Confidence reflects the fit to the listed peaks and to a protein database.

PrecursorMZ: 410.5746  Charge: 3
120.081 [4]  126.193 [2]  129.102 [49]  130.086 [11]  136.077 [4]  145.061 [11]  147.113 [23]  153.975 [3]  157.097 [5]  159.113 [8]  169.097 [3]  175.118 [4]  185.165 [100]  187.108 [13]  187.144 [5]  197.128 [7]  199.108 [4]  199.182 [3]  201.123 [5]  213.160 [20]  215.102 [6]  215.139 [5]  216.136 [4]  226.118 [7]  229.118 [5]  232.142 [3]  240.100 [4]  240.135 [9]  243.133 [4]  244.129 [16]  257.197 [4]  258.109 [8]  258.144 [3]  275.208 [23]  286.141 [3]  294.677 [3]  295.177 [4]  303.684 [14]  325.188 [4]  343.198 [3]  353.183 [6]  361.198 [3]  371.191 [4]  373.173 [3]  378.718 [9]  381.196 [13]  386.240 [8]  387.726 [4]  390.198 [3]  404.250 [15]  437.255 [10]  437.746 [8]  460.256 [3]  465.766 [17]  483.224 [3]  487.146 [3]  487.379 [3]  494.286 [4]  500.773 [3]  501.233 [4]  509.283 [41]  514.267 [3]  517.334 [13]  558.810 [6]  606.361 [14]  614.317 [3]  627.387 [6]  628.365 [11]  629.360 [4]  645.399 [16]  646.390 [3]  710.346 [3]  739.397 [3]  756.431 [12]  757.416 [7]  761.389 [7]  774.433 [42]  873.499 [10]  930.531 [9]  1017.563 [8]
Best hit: LVSGVEQIEKK
Probability: 99%
Explained intensity: 79%; Backbone bonds with an ion: 10 of 10; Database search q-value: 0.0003; Observed mass: 1228.702 Da
Peak labels:
mz,ion
129.102,y1-H2O
130.086,y1-NH3
145.061,internal SG
147.113,y1
157.097,internal GV
159.113,internal VS-CO
169.097,internal VS-H2O
185.165,a2
187.108,internal VS
201.123,internal VE-CO
213.160,b2
215.139,internal IE-CO
226.118,internal VSG-H2O
229.118,internal VE
240.100,internal EQ-H2O
240.135,internal EK-H2O
243.133,internal IE
244.129,internal VSG
257.197,y2-H2O
258.109,internal EQ
258.144,internal EK
275.208,y2
286.141,internal GVE
343.198,internal VSGV
353.183,internal EQI-H2O
371.191,internal EQI
373.173,internal SGVE
378.718,y6-H2O++
386.240,y3-H2O
387.726,y6++
404.250,y3
437.255,y7++
465.766,y8++
500.773,y9-NH3++
509.283,y9++
517.334,y4
558.810,y10++
627.387,y5-H2O
628.365,y5-NH3
645.399,y5
756.431,y6-H2O
757.416,y6-NH3
774.433,y6
873.499,y7
930.531,y8
1017.563,y9

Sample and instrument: The digestion used trypsin. Instrument of acquisition: Q Exactive HF.